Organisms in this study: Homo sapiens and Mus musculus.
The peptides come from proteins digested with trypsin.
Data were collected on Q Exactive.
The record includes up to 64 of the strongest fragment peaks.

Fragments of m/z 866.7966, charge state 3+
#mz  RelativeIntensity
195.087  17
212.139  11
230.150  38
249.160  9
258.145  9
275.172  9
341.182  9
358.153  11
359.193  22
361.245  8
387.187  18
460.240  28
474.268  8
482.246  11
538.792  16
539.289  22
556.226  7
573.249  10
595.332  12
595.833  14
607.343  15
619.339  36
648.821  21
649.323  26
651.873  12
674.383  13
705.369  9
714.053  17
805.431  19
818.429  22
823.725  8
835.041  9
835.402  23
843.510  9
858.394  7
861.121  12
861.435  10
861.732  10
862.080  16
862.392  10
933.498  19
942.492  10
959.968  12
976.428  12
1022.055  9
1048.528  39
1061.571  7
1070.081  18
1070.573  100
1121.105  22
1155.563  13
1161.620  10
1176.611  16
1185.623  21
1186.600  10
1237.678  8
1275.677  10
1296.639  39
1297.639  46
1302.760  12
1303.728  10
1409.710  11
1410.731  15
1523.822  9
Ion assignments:
275.172	y2
474.268	y4
674.383	y6
805.431	y7
942.492	y8
1296.639	y11
648.821	y11++
1409.710	y12
705.369	y12++
1070.081	y19++
230.150	b2
359.193	b3
460.240	b4
482.246	b9++
538.792	b10++
595.332	b11++
1302.760	b12
651.873	b12++
258.145	y2-NH3
1061.571	y19-NH3++
1176.611	y21-NH3++
212.139	b2-H2O
341.182	b3-H2O
539.289	b5-H2O
861.121	p-NH3+++
595.833	b11++ isotope
649.323	y11++ isotope
1297.639	y11 isotope
Possible peptides:
1. TKETPPTAHLILPEQHMSLAQQK (0.99)
PTMs: none; Monoisotopic mass: 2597.3636 Da; Error: +1.7 ppm; Cleavages seen: 12 of 22; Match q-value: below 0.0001; Protein match: Ankyrin repeat and KH domain-containing protein 1 (ANKHD1, Q8IWZ3); Protein positions: 1550-1572; Protein's organism: Homo sapiens; Neutral mass: 2597.368 Da; Order not fixed by the main ion series: T1-K2, P5-H9, P13-Q15, S18-L19, A20-Q21, Q22-K23